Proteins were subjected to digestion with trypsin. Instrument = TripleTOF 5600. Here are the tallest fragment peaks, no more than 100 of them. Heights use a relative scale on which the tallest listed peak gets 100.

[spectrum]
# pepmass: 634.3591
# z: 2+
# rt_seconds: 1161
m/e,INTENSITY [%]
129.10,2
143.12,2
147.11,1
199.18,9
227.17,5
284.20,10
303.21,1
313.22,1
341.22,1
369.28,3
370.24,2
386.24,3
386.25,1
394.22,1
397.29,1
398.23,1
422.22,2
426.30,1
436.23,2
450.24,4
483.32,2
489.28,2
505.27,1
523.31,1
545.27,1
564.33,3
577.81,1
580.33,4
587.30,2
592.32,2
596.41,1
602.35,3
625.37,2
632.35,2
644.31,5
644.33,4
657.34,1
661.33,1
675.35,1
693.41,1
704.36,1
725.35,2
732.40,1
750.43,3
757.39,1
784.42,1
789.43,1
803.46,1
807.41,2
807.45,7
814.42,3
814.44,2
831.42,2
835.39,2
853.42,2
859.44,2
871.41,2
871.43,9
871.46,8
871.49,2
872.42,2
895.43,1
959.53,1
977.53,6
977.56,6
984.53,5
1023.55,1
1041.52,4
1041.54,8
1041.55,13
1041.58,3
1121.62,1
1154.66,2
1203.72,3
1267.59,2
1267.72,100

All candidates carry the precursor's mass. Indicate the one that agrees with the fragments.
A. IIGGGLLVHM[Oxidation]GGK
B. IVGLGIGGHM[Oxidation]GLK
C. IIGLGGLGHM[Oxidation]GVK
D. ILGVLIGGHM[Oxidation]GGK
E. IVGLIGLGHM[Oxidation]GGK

C (IIGLGGLGHM[Oxidation]GVK).

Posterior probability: 99%
Fragment annotation: y1-H2O+ = 129.10, y1+ = 147.11, a2+ = 199.18, b2+ = 227.17, b3+ = 284.20, y3+ = 303.21, internal IGLG = 341.22, a4+ = 369.28, y4-CH4SO+ = 386.24, b4+ = 397.29, y9++ = 436.23, y4+ = 450.24, y12++ = 577.81, y6-CH4SO+ = 580.33, y5+ = 587.30, parent-H2O++ = 625.37, y6+ = 644.31, y7-CH4SO+ = 693.41, y8-CH4SO+ = 750.43, y7+ = 757.39, y9-CH4SO+ = 807.45, y8+ = 814.42, y9+ = 871.46, y10+ = 984.53, y11+ = 1041.55, b12+ = 1121.62, y12+ = 1154.66, parent+ = 1267.72